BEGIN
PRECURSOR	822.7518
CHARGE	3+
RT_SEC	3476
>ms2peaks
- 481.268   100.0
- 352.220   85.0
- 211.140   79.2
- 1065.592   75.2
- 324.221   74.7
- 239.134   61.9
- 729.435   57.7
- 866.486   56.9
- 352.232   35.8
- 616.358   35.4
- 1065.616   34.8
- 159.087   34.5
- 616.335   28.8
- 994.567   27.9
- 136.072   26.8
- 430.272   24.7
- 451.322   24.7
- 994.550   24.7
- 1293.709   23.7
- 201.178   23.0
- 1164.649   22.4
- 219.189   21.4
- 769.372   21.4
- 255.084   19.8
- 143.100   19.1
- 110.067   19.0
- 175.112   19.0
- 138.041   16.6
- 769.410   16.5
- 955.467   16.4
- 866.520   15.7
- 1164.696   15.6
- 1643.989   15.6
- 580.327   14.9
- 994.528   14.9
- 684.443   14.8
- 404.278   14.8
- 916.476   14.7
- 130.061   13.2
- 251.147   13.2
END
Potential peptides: {"(itraq8)-YWDWELINETQPIWLR": "low"}
Observed mass: 2465.234 Da
What each peak is: 769.372 (b3); 955.467 (b4)

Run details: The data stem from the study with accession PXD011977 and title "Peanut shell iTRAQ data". Sample: Arachis hypogaea. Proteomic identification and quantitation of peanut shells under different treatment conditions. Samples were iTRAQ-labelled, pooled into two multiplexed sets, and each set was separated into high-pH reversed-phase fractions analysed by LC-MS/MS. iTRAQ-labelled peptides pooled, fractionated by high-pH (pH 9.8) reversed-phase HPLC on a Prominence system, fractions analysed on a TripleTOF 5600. Conditions of this sample: run type: fraction series; material: shell; extract: high-pH reversed-phase peptide fraction; itraq channels: mixed treatment conditions. Protease for the digest: trypsin. The instrument in this experiment was TripleTOF 5600.